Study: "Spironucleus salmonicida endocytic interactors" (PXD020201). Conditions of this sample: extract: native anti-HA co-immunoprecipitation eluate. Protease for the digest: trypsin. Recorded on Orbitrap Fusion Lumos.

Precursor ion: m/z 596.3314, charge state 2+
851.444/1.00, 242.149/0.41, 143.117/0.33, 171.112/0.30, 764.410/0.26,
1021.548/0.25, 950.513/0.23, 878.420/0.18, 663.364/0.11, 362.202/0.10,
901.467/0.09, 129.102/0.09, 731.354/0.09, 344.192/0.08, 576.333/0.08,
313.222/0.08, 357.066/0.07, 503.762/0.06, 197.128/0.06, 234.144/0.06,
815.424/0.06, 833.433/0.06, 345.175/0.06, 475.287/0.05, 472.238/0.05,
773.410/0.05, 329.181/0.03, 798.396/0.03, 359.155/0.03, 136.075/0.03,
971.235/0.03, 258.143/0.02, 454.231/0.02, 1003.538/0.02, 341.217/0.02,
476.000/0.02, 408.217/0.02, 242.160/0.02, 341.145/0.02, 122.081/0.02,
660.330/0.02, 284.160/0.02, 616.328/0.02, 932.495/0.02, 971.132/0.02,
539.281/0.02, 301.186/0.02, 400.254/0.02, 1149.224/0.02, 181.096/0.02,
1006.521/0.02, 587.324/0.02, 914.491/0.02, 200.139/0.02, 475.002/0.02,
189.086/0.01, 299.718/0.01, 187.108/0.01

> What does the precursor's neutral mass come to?
1190.648 Da. Working: subtract the proton mass 1.00728 from the m/z, then multiply by 2.

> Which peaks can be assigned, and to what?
{"851.444": "y8", "242.149": "b3", "143.117": "a2", "171.112": "b2", "764.410": "y7", "1021.548": "y10", "950.513": "y9", "663.364": "y6", "362.202": "y3", "129.102": "y1-18", "344.192": "y3-18", "576.333": "y5", "313.222": "a4", "234.144": "y2", "833.433": "y8-18", "345.175": "y3-17", "475.287": "y4", "329.181": "internal IQS", "258.143": "internal AVS", "1003.538": "y10-18", "341.217": "b4", "616.328": "b7", "932.495": "y9-18", "587.324": "precursor-18(2+)", "189.086": "internal ST", "187.108": "internal VS"}

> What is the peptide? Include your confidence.
GIAVSTSTIQSK
Estimated probability: 99%

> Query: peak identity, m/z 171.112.
The signal at m/z 171.112 is annotated b2: the first 2 residues (GI), charge 1+.

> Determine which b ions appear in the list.
b2, b3, b4 and b7.

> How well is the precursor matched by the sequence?
Calculated m/z: 596.3326; error: -2.0 ppm.